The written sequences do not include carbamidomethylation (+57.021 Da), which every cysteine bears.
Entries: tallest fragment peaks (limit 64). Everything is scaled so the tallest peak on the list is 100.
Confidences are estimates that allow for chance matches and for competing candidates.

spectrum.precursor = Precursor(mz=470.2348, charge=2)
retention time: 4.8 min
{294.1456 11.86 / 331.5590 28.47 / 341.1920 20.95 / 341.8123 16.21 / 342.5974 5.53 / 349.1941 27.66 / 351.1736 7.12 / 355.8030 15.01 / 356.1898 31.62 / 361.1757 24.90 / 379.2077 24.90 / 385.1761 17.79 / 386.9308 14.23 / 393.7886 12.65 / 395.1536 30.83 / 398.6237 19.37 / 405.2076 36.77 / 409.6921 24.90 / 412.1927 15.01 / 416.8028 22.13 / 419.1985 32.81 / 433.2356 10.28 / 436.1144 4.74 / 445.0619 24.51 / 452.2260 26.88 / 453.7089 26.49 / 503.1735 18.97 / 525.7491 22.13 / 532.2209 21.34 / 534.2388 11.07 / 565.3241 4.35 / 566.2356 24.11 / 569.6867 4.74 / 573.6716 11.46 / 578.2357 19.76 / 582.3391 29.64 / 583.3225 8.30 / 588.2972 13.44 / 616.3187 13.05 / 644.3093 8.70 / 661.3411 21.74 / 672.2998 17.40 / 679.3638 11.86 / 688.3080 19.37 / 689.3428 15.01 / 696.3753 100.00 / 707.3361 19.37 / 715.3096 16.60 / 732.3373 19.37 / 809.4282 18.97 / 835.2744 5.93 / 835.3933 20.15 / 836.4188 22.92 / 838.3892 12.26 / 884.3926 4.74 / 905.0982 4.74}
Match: NENLQHGK - 0.90
PTMs: none; Formula: C38H62N14O14; Theoretical neutral mass: 938.4570 Da; Error: -2.1 ppm; Share of listed intensity explained: 18%; Species: Caulobacter vibrioides; Precursor neutral mass: 938.455 Da; Stretches of unproven order: N1-E2, L4-Q5, H6-K8
Marked peaks:
341.1920,y3
452.2260,y4-NH3
582.3391,y5
679.3638,y6-NH3
696.3753,y6

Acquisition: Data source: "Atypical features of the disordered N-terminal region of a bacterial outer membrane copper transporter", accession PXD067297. The biological material was derived from Caulobacter vibrioides NA1000. Conditions of this sample: strain: NA1000; medium: PYE. The sample was digested using trypsin. What were the spectra measured on? timsTOF Pro.